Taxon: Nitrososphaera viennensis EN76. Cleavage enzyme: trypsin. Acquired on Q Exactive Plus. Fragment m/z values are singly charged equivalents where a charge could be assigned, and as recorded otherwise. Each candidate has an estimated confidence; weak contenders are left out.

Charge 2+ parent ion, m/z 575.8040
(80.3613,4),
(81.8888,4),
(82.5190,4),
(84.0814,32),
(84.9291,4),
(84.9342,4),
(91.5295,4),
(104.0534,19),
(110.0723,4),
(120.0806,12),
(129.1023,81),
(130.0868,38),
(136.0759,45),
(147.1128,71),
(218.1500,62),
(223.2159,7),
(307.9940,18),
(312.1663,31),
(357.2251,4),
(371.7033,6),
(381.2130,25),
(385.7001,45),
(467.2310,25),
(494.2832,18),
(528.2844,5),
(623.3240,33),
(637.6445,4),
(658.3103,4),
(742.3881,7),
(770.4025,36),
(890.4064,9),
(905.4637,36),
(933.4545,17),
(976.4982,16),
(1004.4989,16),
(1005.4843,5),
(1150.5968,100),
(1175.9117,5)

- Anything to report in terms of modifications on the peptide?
  None.

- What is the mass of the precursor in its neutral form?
  Result 1149.593 Da; calc: (m/z − 1.00728) × 2.

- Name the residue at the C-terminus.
  Lysine [K].

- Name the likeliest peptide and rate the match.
  RSIHEFYAK (prob. 0.99)

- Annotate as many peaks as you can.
  - 84.0814: imm(K-17)
- 110.0723: imm(H)
- 120.0806: imm(F)
- 129.1023: y1-18
- 130.0868: y1-17
- 136.0759: imm(Y)
- 147.1128: y1
- 218.1500: y2
- 312.1663: b5(2+)
- 357.2251: b3
- 381.2130: y3
- 385.7001: b6(2+)
- 467.2310: b7(2+)
- 494.2832: b4
- 528.2844: y4
- 623.3240: b5
- 770.4025: b6
- 905.4637: a7
- 933.4545: b7
- 976.4982: y8-18
- 1004.4989: b8
- 1150.5968: precursor